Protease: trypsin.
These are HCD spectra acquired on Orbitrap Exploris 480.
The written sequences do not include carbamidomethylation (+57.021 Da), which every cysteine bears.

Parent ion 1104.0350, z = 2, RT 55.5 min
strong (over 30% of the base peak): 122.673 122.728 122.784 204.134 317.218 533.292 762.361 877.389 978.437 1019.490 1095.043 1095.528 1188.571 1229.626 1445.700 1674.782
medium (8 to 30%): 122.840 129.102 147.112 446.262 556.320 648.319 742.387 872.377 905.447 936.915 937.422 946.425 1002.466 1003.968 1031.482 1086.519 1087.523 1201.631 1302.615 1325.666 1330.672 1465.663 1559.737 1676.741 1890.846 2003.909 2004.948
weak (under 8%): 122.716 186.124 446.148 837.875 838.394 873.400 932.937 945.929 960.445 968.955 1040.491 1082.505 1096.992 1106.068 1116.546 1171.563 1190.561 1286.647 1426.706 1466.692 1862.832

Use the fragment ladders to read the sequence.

Precursor m/z = 1104.0350, charge = 2+, neutral mass = 2206.055 Da.

Here is the y series, read from the C-terminus and starting from water plus a proton (19.018):
y1 147.112: +128.094 = K
y2 204.134: +57.022 = G
y3 317.218: +113.084 = L/I
y4 446.262: +129.044 = E
y5 533.292: +87.030 = S
y6 648.319: +115.027 = D
y7 762.361: +114.042 = N
y8 877.389: +115.028 = D
y9 978.437: +101.048 = T
y11 1188.571: +210.134 = a mass that would fit L/I + P
y12 1302.615: +114.044 = N
MH+ - last y ion: 904.45 = a gap of unknown composition

b series (read from the N-terminus; start 1.007, a proton):
b? 556.320: +555.313 = a gap of unknown composition
b? 742.387: +186.067 = a mass that would fit W, or A + D, or E + G
b? 905.447: +163.060 = Y
b? 1019.490: +114.043 = N
b? 1116.546: +97.056 = P
b? 1229.626: +113.080 = L/I
b? 1330.672: +101.046 = T
b? 1445.700: +115.028 = D
b? 1559.737: +114.037 = N
b? 1674.782: +115.045 = D
b? 1890.846: +216.064 = a mass that would fit D + T, or E + S
What remains between the final b ion and the whole peptide (MH+, less water)? 298.21 = a gap of unknown composition

That gives <gap 555.313><gap 186.067>YNPLTDNDSELGK; these steps do not settle the rest. Read L as L or I.

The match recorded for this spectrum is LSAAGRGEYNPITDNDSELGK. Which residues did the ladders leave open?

Gap 555.313 -> LSAAGR (555.313)
Gap 186.067 -> GE (186.064)
Its calculated mass is 2206.050 Da, and the precursor gives 2206.055.

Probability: 99%
Annotation: y1-H2O = 129.102 | y1 = 147.112 | y2-H2O = 186.124 | y2 = 204.134 | y3 = 317.218 | internal-TDND = 446.148 | y4 = 446.262 | y5 = 533.292 | b6 = 556.320 | y6 = 648.319 | b8 = 742.387 | y7 = 762.361 | y8 = 877.389 | b9 = 905.447 | y17++ = 932.937 | b18-H2O++ = 936.915 | b18-H2O++ 13C = 937.422 | b18++ = 945.929 | b18++ 13C = 946.425 | y9 = 978.437 | b19++ = 1002.466 | y19++ = 1003.968 | b10 = 1019.490 | parent-NH3++ = 1095.528 | b11 = 1116.546 | y11 = 1188.571 | a12 = 1201.631 | b12 = 1229.626 | y12 = 1302.615 | b13 = 1330.672 | b14 = 1445.700 | b15 = 1559.737 | b16 = 1674.782 | b18 = 1890.846